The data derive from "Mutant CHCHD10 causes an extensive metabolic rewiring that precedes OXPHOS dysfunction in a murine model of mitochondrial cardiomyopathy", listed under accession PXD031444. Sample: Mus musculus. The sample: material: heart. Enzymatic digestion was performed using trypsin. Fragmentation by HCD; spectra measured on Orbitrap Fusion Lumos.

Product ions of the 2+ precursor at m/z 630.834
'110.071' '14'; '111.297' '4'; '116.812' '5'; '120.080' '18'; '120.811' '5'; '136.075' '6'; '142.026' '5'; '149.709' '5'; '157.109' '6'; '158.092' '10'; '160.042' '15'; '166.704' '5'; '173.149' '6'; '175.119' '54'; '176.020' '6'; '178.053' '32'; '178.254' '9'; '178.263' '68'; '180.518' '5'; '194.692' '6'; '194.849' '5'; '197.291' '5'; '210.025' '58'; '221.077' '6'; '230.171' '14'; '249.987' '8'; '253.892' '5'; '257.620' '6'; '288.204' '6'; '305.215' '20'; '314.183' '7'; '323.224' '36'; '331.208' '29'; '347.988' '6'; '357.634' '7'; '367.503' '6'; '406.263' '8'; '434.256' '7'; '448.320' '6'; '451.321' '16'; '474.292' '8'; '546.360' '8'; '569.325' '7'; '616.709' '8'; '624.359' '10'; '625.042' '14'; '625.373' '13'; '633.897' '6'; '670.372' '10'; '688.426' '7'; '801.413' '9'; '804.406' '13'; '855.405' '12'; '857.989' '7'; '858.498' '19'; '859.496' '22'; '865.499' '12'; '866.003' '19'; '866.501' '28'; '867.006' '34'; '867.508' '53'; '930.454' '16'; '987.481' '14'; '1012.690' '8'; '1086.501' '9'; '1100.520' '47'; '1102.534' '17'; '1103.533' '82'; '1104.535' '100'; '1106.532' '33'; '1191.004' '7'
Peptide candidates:
1. [+304.2071]-TYTMEGVR (confidence 98%)
Intensity explained: 17%; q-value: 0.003; Species: Mus musculus; Precursor neutral mass: 1259.653 Da; Stretches of unproven order: none
Peak identities: 175.119 is y1, 331.208 is y3, 305.215 is intact tag, 930.454 is b5, 987.481 is b6, 855.405 is y7, 670.372 is b3, 158.092 is y1-NH3, 801.413 is b4, 406.263 is b1, 314.183 is y3-NH3, 569.325 is b2, 157.109 is y1-H2O, 136.075 is immonium Y